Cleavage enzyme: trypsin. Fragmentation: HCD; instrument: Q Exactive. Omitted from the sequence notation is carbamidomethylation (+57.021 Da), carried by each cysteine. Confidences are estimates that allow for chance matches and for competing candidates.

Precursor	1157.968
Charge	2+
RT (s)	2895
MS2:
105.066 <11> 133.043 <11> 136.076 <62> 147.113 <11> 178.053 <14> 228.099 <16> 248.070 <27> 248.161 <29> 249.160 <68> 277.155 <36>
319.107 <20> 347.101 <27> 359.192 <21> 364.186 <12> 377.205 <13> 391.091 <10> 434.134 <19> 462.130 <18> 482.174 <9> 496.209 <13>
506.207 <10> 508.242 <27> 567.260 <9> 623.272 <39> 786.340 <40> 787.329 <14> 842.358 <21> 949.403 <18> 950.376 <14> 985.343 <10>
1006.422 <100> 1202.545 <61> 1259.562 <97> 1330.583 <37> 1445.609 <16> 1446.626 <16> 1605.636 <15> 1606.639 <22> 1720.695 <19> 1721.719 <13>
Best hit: YLSCADCDAGPVGYYDMETK, 99%
Mods: only the fixed ones
Formula: C98H143N23O36S3
Monoisotopic mass: 2313.9228 Da
Share of listed intensity explained: 86%
Neutral mass: 2313.921 Da
Order taken from the database: Y1-L2, C4-A5, P11-V12
Interpreted peaks: 1006.42 = y8+, 1259.56 = y11+, 249.16 = a2+, 136.08 = imm Y, 1202.55 = y10+, 786.34 = y6+, 623.27 = y5+, 1330.58 = y12+, 277.16 = b2+, 248.16 = y2+, 347.10 = internal-CAD, 508.24 = y4+, 248.07 = internal-SC, 1606.64 = y14+ M+1, 359.19 = y3-H2O+, 319.11 = internal-SCA, 434.13 = internal-SCAD, 1720.70 = y15+, 462.13 = internal-ADCD, 949.40 = y7+, 1445.61 = y13+, 1605.64 = y14+, 377.21 = y3+, 364.19 = b3+, 133.04 = imm C(cam), 147.11 = y1+, 506.21 = b4-H2O+, 391.09 = internal-DCD, 985.34 = b8+